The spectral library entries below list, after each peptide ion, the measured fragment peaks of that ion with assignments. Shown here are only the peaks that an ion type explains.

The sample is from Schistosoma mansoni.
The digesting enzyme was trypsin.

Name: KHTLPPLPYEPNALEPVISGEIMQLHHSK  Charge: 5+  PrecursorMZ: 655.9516
227.10 17 int(EP)
233.13 26 int(PY-CO)
234.14 15 y2
243.13 13 int(LE)
261.12 23 int(PY)
266.16 10 b2
274.10 13 int(SGE)
275.13 10 int(HH)
280.17 4 b5-H2O^2+
283.14 35 int(PNA)
308.20 17 int(LPP)
310.21 17 int(PVI)
371.20 37 y3
387.19 10 int(ISGE)
390.17 50 int(PYE)
396.23 7 int(PNAL)
397.24 5 int(PVIS)
462.28 19 b4-H2O
480.29 32 b4
508.26 40 y4
525.27 18 int(PNALE)
559.34 6 b5-H2O
577.35 17 b5
583.31 12 int(PVISGE)
601.26 17 int(PYEPN)
621.35 21 y5
672.30 33 int(PYEPNA)
674.40 16 b6
694.37 9 b12^2+
697.35 20 int(PPLPYE)
732.39 12 y6-NH3
739.89 3 y13^2+
749.40 25 y6
759.49 7 a7
769.47 6 b7-H2O
779.41 4 y14-H2O^2+
787.48 63 b7
862.44 4 y7-H2O
880.45 61 y7
993.53 31 y8
1047.59 5 b9
1122.57 11 y9
1176.64 63 b10
1179.60 41 y10
1248.61 7 y11-H2O
1266.63 100 y11
1379.71 60 y12
1458.77 30 b13
1575.82 74 y14
1686.86 6 y15-H2O
How sure: near certain, 99%

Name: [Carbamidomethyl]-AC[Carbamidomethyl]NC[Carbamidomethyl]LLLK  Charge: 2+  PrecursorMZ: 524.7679
84.08 35 immonium K-NH3
86.10 62 immonium L/I
87.06 5 immonium N
101.07 100 a1
129.10 73 y1-H2O
130.09 16 y1-NH3
133.04 12 immonium C(cam)
147.11 28 y1
227.18 2 int(LL)
260.20 18 y2
261.10 6 a2
274.12 2 int(C[Carbamidomethyl]L)
275.08 14 int(C[Carbamidomethyl]N)
289.10 6 b2
373.28 13 y3
375.14 2 a3
387.20 5 int(C[Carbamidomethyl]LL)
388.16 18 int(NC[Carbamidomethyl]L)
435.11 7 int(C[Carbamidomethyl]NC[Carbamidomethyl])
486.36 4 y4
501.25 11 int(NC[Carbamidomethyl]LL)
548.20 7 int(C[Carbamidomethyl]NC[Carbamidomethyl]L)
563.17 11 b4
646.40 15 y5
676.26 3 b5
743.41 3 y6-NH3
760.44 44 y6
920.47 24 y7
How sure: very likely, 90%